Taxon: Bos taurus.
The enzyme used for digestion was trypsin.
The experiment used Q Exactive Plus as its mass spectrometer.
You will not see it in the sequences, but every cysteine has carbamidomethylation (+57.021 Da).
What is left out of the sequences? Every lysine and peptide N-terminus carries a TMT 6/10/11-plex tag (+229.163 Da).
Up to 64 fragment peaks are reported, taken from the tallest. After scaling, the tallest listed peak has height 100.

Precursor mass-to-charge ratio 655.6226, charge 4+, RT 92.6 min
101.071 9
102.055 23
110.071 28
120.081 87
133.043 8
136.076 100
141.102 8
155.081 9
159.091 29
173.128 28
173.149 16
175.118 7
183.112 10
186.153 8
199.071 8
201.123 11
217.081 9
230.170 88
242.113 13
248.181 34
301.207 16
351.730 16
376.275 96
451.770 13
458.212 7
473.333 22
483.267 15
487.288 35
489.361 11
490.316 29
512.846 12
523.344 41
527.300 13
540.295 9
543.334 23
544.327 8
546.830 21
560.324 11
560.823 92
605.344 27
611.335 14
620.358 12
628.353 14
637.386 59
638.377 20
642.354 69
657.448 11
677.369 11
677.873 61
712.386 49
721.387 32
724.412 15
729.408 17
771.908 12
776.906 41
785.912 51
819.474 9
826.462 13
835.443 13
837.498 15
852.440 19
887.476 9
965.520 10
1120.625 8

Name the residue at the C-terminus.
It is lysine (K).

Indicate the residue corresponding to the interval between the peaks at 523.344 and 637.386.
Observed 114.042, residue mass 114.043, matched to asparagine (N).

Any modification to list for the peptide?
Nope.

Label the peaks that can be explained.
136.076 -> immonium Y | 376.275 -> y1 | 560.823 -> b6++ | 230.170 -> tag ion | 120.081 -> immonium F | 642.354 -> b7++ | 677.873 -> b8++ | 637.386 -> y3 | 785.912 -> b10++ | 712.386 -> b9-H2O++ | 776.906 -> b10-H2O++ | 523.344 -> y2 | 487.288 -> b5++ | 721.387 -> b9++ | 173.128 -> internal LS-CO | 102.055 -> immonium E | 351.730 -> b2++ | 837.498 -> y5 | 451.770 -> b4++ | 835.443 -> b11++ | 620.358 -> y3-NH3 | 201.123 -> internal LS | 183.112 -> internal LS-H2O | 217.081 -> internal SE | 199.071 -> internal SE-H2O

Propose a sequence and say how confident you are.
{"KDAEAFYASEVLSINFK": 0.99}

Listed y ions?
y1, y2, y3 and y5.

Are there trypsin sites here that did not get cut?
missed=1; after K1.